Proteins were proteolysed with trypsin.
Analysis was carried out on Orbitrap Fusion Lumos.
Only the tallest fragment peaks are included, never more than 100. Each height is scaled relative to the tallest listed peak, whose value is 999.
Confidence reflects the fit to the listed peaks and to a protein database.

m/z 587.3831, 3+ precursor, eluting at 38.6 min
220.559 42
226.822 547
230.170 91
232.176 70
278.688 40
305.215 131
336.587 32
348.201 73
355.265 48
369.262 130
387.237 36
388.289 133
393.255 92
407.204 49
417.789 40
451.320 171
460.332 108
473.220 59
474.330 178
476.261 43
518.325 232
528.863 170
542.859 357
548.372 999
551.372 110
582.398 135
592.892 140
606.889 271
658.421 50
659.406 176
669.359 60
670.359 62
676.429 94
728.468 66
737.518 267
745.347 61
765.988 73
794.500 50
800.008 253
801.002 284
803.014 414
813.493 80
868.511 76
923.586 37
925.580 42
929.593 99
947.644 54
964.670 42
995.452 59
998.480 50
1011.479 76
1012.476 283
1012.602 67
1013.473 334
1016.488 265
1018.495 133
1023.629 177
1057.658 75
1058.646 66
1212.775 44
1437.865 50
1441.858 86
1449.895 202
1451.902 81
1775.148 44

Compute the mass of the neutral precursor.
(m/z − 1.00728) × 3 = 1759.127 Da.

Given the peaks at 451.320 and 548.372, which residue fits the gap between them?
Gap of 97.052 observed, consistent with residue mass 97.053 for proline (P).

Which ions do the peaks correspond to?
305.22 -> cleaved tag | 348.20 -> int(PLH) | 369.26 -> b1++ | 417.79 -> b2++ | 451.32 -> y1 | 474.33 -> b3++ | 476.26 -> int(PLHQ) | 542.86 -> b4++ | 548.37 -> y2 | 606.89 -> b5++ | 658.42 -> y3-H2O | 659.41 -> y3-NH3 | 676.43 -> y3 | 737.52 -> b1 | 813.49 -> y4 | 947.64 -> b3 | 1023.63 -> y6 | 1212.78 -> b5

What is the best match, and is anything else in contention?
(+304.21)-K(+304.21)PLHQPK(+304.21)
Reliability: near certain

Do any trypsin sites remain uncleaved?
The peptide contains none.

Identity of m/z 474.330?
The ion b3++ gives the peak at m/z 474.330; it corresponds to the first 3 residues (KPL), charge 2+.

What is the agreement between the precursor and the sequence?
Taking 587.3836 as the calculated m/z, the error equals -0.9 ppm.

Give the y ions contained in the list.
y1, y2, y3, y4 and y6.